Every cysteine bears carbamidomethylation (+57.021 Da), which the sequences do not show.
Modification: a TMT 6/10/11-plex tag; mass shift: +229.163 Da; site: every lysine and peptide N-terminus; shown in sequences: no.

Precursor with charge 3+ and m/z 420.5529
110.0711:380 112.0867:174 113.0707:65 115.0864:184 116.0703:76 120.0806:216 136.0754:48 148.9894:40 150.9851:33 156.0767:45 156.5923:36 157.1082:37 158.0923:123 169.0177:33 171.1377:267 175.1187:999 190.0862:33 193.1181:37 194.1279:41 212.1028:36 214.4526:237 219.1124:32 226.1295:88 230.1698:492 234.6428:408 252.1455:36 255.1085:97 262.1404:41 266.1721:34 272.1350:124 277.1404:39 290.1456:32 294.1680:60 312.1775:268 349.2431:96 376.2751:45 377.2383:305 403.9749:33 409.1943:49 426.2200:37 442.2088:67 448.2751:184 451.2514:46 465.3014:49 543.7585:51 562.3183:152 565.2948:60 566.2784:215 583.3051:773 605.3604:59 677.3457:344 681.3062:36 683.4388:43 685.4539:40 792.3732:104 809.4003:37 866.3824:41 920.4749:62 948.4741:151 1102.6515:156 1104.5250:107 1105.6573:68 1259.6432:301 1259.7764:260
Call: FANDDRHR
Probability: 0.99
Modifications: only the fixed ones
Elemental formula: C50[13C]4H83N18[15N]O16
Precursor error: -0.1 ppm
Matched intensity: 72%
Observed mass: 1258.637 Da
Peak identities:
- 175.1187: y1
- 583.3051: y4
- 230.1698: intact tag
- 234.6428: y3++
- 110.0711: Imm-H
- 677.3457: b4
- 377.2383: b1
- 1259.6432: precursor
- 312.1775: y2
- 120.0806: Imm-F
- 566.2784: y4-NH3
- 448.2751: b2
- 112.0867: Imm-R-NH3
- 562.3183: b3
- 948.4741: b6
- 272.1350: internal DR
- 158.0923: y1-NH3
- 792.3732: b5
- 349.2431: a1
- 226.1295: y3-NH3++
- 442.2088: y7++
- 920.4749: a6
- 294.1680: y2-H2O
- 565.2948: y4-H2O
- 409.1943: internal DRH
- 451.2514: y3-NH3
- 866.3824: y7-NH3
- 157.1082: y1-H2O
- 156.5923: y2++
- 681.3062: y5-NH3

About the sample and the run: Species: Homo sapiens. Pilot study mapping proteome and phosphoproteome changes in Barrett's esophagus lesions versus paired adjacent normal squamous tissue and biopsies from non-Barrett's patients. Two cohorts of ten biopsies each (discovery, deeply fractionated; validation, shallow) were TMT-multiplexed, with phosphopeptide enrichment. Conditions of this sample: material: esophageal biopsy; multiplexed: Barrett's esophagus, paired adjacent normal and non-Barrett's control biopsies. The peptides result from digestion with trypsin. Instrument | Q Exactive HF-X. Processing: isotope clusters collapsed and converted to charge 1; other peaks left as measured.